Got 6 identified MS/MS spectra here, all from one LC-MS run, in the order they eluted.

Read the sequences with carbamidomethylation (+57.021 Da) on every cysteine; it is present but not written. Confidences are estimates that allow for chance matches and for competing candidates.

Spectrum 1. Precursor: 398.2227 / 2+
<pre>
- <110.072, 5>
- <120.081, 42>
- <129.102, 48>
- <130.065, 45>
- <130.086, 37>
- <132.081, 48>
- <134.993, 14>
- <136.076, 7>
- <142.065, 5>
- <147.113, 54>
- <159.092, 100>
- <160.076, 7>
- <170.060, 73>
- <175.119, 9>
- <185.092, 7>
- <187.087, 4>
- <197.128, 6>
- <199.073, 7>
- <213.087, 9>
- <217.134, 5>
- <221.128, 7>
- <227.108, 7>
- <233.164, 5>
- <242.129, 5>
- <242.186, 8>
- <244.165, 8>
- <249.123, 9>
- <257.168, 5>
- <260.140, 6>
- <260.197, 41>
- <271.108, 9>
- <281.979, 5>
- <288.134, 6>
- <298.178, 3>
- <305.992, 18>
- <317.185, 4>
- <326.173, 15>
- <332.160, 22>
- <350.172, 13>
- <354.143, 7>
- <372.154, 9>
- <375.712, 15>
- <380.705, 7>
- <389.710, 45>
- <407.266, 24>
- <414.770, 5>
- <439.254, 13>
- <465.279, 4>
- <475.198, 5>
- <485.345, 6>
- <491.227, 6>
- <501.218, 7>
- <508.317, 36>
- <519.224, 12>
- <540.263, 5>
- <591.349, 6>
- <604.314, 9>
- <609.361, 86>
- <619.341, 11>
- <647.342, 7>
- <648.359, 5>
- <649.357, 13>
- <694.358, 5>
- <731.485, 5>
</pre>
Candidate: WTTFLK (99%)
Mods: none
Precursor mass error: -2.3 ppm
Cleavages seen: 5 of 5
Marked peaks:
Imm-W 159.092
y5 609.361
y1 147.113
y1-H2O 129.102
parent-NH3++ 389.710
Imm-F 120.081
y2 260.197
y1-NH3 130.086
y4 508.317
y3 407.266
int(TTF-H2O) 332.160
int(TTF) 350.172
int(TF) 249.123
y2-H2O 242.186
int(TF-CO) 221.128
b2 288.134
a2 260.140
y5-H2O 591.349

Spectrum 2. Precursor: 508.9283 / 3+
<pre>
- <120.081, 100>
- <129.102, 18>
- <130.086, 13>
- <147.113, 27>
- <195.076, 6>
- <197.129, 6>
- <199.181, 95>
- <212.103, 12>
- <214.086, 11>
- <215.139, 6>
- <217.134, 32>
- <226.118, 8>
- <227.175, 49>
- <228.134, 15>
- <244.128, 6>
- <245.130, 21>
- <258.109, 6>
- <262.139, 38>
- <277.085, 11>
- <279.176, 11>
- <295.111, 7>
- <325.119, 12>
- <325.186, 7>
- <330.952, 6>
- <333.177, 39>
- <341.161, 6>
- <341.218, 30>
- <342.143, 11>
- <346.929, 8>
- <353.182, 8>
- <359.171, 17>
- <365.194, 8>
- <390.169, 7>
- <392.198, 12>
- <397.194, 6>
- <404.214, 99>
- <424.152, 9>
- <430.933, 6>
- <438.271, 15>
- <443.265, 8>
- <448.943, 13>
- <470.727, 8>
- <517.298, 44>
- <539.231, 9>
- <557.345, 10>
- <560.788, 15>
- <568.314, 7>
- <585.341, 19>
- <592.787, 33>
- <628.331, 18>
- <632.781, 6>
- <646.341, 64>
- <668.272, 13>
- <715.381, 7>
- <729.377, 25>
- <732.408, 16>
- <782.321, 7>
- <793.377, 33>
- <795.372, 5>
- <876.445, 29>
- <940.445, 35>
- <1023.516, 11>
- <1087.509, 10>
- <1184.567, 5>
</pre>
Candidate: ILNPFFM[Oxidation]EIAADK (99%)
Mods: oxidation on M7
Precursor mass error: -4.1 ppm
Cleavages seen: 11 of 12
Marked peaks:
Imm-F 120.081
y4 404.214
a2 199.181
y6 646.341
b2 227.175
y5 517.298
y3 333.177
y2 262.139
y8 940.445
y7 793.377
y10++ 592.787
int(PF-CO) 217.134
b3 341.218
y8-CH4SO 876.445
y1 147.113
y7-CH4SO 729.377
int(PF) 245.130
b5 585.341
y1-H2O 129.102
y6-H2O 628.331
int(NPF) 359.171
b6 732.408
int(LN) 228.134
b4 438.271
y10-CH4SO++ 560.788
int(PFFM[Oxidation]E) 668.272
y1-NH3 130.086
int(NP) 212.103
int(PFF) 392.198
int(M[Oxidation]E) 277.085
y9-CH4SO 1023.516
a5 557.345
y9 1087.509
int(FM[Oxidation]E) 424.152
int(PFFM[Oxidation]) 539.231
y7-CH4SO++ 365.194
y8++ 470.727
b5-NH3 568.314
int(FM[Oxidation]) 295.111
int(LNP) 325.186
int(M[Oxidation]EI) 390.169
b6-NH3 715.381
y2-H2O 244.128
int(AAD) 258.109
y7++ 397.194
y10 1184.567

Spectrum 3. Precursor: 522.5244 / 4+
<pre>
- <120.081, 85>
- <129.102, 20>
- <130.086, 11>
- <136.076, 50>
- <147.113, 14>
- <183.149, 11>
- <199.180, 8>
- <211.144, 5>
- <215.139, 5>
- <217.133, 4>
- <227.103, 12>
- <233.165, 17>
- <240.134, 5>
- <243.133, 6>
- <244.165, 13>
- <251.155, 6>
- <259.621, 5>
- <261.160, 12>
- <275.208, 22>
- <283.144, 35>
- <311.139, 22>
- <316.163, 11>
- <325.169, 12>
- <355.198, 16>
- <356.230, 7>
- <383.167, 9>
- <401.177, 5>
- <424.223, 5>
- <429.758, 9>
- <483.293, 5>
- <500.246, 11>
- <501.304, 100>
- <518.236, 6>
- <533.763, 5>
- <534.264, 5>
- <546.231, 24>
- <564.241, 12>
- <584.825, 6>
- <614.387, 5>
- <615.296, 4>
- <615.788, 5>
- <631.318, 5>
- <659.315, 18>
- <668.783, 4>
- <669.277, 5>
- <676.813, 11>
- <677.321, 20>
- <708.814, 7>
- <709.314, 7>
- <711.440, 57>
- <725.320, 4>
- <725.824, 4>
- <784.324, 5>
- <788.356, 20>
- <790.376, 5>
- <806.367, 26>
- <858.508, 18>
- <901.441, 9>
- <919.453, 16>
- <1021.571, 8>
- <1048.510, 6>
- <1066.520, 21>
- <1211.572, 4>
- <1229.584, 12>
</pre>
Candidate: EDRYIELFYFPIPEKK (99%)
Mods: none
Precursor mass error: -4.3 ppm
Cleavages seen: 12 of 15
Marked peaks:
y4 501.304
Imm-F 120.081
y6 711.440
Imm-Y 136.076
int(FY-CO) 283.144
b6 806.367
b4-H2O 546.231
y2 275.208
int(FY) 311.139
b8 1066.520
y1-H2O 129.102
b5 677.321
b6-H2O 788.356
y7 858.508
b5-H2O 659.315
int(LF-CO) 233.165
int(PEK) 355.198
b7 919.453
y1 147.113
int(PE) 227.103
int(LF) 261.160
b9 1229.584
b4 564.241
int(PI-CO) 183.149
y1-NH3 130.086
b3-H2O 383.167
b7-H2O 901.441
y7++ 429.758
y8 1021.571
y4++ 251.155
y9++ 584.825
b8-H2O 1048.510
int(IE) 243.133
y5 614.387
int(IE-CO) 215.139
b8++ isotope 534.264
b8++ 533.763
int(LFY) 424.223
y4-H2O 483.293
int(PI) 211.144
b3 401.177
b9++ 615.296
b9-H2O 1211.572

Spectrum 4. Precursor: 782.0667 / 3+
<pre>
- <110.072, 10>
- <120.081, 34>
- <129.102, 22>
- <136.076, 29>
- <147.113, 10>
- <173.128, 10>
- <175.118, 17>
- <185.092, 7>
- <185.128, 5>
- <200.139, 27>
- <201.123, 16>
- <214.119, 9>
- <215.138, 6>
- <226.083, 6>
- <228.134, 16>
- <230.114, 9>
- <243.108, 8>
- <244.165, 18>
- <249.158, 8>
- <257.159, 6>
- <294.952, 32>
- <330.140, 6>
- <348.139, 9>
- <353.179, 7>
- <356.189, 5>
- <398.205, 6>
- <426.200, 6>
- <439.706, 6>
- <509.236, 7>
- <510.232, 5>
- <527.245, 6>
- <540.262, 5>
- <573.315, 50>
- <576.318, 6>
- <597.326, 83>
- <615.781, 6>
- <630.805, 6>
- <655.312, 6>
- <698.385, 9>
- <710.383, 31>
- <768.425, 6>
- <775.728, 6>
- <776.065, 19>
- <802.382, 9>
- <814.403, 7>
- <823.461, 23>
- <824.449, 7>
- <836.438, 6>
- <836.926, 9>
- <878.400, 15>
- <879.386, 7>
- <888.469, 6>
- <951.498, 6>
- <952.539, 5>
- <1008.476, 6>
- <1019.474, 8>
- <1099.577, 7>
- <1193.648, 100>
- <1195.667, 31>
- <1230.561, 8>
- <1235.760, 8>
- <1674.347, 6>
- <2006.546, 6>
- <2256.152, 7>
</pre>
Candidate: QNSLTQFMSIPSSVIHPAMVR as its M+1 isotope (90%)
Mods: none
Cleavages seen: 8 of 20
Marked peaks:
y11 1193.648
y11++ 597.326
y5 573.315
Imm-F 120.081
y6 710.383
y7 823.461
parent-NH3+++ 776.065
y1 175.118
int(SL) 201.123
int(SL-CO) 173.128
Imm-H 110.072
int(TQ) 230.114
b2 243.108
int(PS) 185.092
int(LT) 215.138
b3 330.140
b4-NH3 426.200
y2-NH3 257.159
y15++ 836.438
b2-NH3 226.083
parent-H2O+++ 775.728
b5-NH3 527.245

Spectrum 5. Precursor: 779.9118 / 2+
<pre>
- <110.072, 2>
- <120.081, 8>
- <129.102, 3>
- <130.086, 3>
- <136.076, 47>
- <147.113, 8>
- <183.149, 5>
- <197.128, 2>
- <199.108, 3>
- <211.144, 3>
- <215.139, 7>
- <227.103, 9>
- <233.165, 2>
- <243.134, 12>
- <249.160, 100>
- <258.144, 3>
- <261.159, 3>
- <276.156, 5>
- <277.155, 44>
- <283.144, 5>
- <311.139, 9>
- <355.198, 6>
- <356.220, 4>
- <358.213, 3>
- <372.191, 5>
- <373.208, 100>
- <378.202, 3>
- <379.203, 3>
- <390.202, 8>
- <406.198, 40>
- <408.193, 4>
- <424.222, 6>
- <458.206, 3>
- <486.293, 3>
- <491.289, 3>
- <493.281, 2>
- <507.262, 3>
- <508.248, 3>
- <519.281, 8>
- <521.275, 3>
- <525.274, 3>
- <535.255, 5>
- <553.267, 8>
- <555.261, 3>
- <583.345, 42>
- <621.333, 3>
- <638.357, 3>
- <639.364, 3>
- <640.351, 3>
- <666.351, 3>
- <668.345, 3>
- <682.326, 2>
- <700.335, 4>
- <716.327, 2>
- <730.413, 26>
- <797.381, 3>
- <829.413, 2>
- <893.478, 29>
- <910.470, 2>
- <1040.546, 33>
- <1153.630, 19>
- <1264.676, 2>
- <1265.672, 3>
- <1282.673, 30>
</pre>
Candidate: YIELFYFPIPEK (99%)
Mods: none
Precursor mass error: -1.8 ppm
Cleavages seen: 10 of 11
Marked peaks:
a2 249.160
y3 373.208
Imm-Y 136.076
b2 277.155
y5 583.345
b3 406.198
y8 1040.546
y10 1282.673
y7 893.478
y6 730.413
y9 1153.630
int(IE) 243.134
int(PE) 227.103
int(FY) 311.139
int(ELF) 390.202
int(ELFY) 553.267
y1 147.113
Imm-F 120.081
b4 519.281
int(IE-CO) 215.139
int(LFY) 424.222
y3-H2O 355.198
int(PI-CO) 183.149
int(FY-CO) 283.144
y2 276.156
int(ELF-H2O) 372.191
int(YFP) 408.193
int(IEL) 356.220
int(PI) 211.144
int(PE-CO) 199.108
a4 491.289
int(FPI) 358.213
int(FYFP) 555.261
int(YFPI) 521.275
y2-H2O 258.144
y1-H2O 129.102
y4 486.293
b5 666.351
a3 378.202
y1-NH3 130.086
b10-H2O 1265.672
a5 638.357
int(FYF) 458.206
int(LF) 261.159
b6 829.413
int(LF-CO) 233.165

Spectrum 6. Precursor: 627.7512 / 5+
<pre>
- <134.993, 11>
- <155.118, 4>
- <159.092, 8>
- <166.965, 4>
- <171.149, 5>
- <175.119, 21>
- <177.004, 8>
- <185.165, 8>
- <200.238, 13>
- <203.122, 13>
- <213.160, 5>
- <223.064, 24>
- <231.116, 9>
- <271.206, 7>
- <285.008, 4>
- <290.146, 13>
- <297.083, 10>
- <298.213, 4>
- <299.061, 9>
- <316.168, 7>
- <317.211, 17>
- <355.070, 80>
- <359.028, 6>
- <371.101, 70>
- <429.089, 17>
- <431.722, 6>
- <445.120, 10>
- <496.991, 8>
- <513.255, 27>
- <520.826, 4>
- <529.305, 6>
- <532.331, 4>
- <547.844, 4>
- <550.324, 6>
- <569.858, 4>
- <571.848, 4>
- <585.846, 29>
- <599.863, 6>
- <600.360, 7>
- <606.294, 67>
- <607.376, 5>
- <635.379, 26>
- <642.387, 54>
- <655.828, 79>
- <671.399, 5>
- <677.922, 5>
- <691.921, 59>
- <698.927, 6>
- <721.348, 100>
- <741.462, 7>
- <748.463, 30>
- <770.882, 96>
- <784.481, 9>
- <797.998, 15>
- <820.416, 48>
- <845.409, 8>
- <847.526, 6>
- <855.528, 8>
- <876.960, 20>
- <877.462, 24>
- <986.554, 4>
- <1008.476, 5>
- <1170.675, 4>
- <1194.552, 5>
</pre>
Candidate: SRWKLLAMLALVLVVMVWYSISREDR (99%)
Mods: none
Precursor mass error: -3.2 ppm
Cleavages seen: 17 of 25
Marked peaks:
y11++ 721.348
y12++ 770.882
y10++ 655.828
y9++ 606.294
b12++ 691.921
b11++ 642.387
y13++ 820.416
b13++ 748.463
b10++ 585.846
y8++ 513.255
y14++ isotope 877.462
y1 175.119
y14++ 876.960
b14++ 797.998
y2 290.146
int(VM-CO) 203.122
int(VM) 231.116
b6 784.481
Imm-W 159.092
y7-NH3 845.409
b7 855.528
int(LV-CO) 185.165
int(LAM) 316.168
b9++ 550.324
b15++ 847.526
y7++ 431.722
int(LV) 213.160
y9-NH3 1194.552
b5 671.399
y8-NH3 1008.476
int(LLA) 298.213
b14+++ 532.331
b10 1170.675
b8 986.554

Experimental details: Species: Homo sapiens. Protease for the digest: trypsin. Spectra were acquired by HCD fragmentation.